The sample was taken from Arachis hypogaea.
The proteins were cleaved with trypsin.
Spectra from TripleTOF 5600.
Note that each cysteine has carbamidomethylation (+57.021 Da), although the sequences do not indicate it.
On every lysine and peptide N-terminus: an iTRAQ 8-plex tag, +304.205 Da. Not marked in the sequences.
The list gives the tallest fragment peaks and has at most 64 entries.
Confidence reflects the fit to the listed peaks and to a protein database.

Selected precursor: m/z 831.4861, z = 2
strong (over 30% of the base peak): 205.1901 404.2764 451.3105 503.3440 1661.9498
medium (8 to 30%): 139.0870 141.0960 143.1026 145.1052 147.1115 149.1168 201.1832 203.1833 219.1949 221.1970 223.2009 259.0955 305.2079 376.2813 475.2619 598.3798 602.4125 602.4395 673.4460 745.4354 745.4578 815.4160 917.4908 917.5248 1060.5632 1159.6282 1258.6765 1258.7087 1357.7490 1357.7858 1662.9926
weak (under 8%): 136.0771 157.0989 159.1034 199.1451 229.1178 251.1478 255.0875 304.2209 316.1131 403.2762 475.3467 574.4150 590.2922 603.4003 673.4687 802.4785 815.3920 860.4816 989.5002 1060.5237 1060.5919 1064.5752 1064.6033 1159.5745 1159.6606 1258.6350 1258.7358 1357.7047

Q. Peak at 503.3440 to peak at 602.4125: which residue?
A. Measured gap 99.0685 versus residue mass 99.0684: a match to valine (V).

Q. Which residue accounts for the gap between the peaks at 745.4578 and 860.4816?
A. The interval measures 115.0238 and matches aspartate (D), residue mass 115.0269.

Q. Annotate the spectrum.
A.
ion	m/z
y1	451.31
y2	598.38
y3	745.46
y4	860.48
y6	1060.56
y7	1159.63
y8	1258.71
b1	404.28
b2	503.34
b3	602.41
b4	673.45
b6	917.52
b7	1064.60
a1	376.28
a2	475.35
a3	574.42
internal-AED	316.11

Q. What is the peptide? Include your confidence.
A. VVVAEDFFK (99%)

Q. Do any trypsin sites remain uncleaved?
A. The peptide contains none.

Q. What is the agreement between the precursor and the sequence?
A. From the calculated m/z, 831.4898, an error of -4.4 ppm follows.